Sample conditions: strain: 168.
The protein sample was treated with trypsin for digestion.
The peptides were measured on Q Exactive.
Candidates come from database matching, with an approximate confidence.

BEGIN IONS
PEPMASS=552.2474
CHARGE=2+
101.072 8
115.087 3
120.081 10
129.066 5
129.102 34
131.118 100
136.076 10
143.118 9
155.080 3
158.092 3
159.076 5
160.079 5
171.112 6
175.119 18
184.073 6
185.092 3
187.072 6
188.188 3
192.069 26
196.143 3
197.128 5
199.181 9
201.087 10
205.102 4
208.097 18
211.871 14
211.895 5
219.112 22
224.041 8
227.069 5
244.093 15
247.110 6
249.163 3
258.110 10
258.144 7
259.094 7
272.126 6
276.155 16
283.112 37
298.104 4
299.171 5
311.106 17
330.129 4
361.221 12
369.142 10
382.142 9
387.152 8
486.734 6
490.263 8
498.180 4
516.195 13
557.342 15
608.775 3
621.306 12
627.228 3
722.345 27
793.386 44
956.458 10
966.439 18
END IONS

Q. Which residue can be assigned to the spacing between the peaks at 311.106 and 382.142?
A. The distance between the peaks is 71.036, which fits the residue mass of alanine (A), 71.037.

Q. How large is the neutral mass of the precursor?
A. 1102.480 Da, which is the difference m/z − 1.00728 multiplied by 2.

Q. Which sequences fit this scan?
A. M(+15.99)YATMESVR (firm, 99%)

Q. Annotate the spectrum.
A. 793.386: y7, 283.112: a2, 722.345: y6, 175.119: y1, 311.106: b2, 621.306: y5, 361.221: y3, 956.458: y8, 136.076: immonium Y, 382.142: b3, 490.263: y4, 247.110: b2-CH4SO, 158.092: y1-NH3

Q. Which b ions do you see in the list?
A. b2 and b3.

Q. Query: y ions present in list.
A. y1, y3, y4, y5, y6, y7 and y8.

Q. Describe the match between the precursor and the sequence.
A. Theory gives m/z 552.2466; the error is then +1.4 ppm.